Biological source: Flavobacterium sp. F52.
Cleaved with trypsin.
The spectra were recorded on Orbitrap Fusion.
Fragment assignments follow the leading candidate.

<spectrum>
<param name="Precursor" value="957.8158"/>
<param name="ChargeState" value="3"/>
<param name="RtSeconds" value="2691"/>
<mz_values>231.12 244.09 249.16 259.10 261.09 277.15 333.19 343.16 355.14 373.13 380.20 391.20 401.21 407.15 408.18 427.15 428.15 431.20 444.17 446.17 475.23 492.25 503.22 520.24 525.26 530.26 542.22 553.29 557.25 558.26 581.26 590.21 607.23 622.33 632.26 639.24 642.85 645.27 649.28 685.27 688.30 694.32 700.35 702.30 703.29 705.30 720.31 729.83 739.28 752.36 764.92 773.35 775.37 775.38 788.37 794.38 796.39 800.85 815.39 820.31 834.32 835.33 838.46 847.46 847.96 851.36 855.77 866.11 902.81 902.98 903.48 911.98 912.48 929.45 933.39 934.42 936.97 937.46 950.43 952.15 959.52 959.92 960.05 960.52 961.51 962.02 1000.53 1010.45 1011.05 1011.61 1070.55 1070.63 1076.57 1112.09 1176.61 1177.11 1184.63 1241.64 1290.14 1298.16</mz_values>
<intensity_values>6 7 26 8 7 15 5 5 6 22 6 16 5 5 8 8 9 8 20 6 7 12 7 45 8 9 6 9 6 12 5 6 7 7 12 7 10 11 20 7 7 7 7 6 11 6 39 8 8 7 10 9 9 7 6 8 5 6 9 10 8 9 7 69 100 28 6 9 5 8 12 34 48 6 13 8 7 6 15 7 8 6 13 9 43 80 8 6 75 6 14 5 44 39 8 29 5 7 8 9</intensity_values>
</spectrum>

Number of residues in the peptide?
Its length is 26 residues.

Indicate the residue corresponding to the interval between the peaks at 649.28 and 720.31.
Gap: 71.03 | Match: alanine (A) | Residue mass: 71.04

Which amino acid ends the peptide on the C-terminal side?
Lysine (K)

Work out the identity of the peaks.
internal MV = 231.12 | internal NE = 244.09 | a2 = 249.16 | b2 = 277.15 | internal NEE = 373.13 | b3 = 391.20 | internal YNE = 407.15 | internal NEEA = 444.17 | b4-NH3 = 503.22 | b4 = 520.24 | y4 = 553.29 | b5-NH3 = 632.26 | y11++ = 642.85 | b5 = 649.28 | y5 = 700.35 | b6-H2O = 702.30 | b6-NH3 = 703.29 | b6 = 720.31 | y6 = 815.39 | b7-NH3 = 834.32 | y16-H2O++ = 838.46 | y16++ = 847.46 | y16++ iso1 = 847.96 | b7 = 851.36 | y17-H2O++ = 902.98 | y17-NH3++ = 903.48 | y17++ = 911.98 | y17++ iso1 = 912.48 | b8-NH3 = 933.39 | b8 = 950.43 | p-NH3+++ = 952.15 | y18++ = 961.51 | y18++ iso1 = 962.02 | y19++ = 1011.05 | y9 = 1070.55 | y20++ = 1076.57 | y21++ = 1112.09 | y22++ = 1176.61 | y24++ = 1298.16

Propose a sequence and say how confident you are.
LYNEEAMVVEPAGALTIAALDFYKDK - 0.99

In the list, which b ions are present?
b2, b3, b4, b5, b6, b7 and b8.

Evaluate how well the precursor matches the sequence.
From the calculated m/z, 957.8210, an error of -5.4 ppm follows.

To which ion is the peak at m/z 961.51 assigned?
The ion at m/z 961.51 is y18++, corresponding to the last 18 residues (VEPAGALTIAALDFYKDK), charge 2+.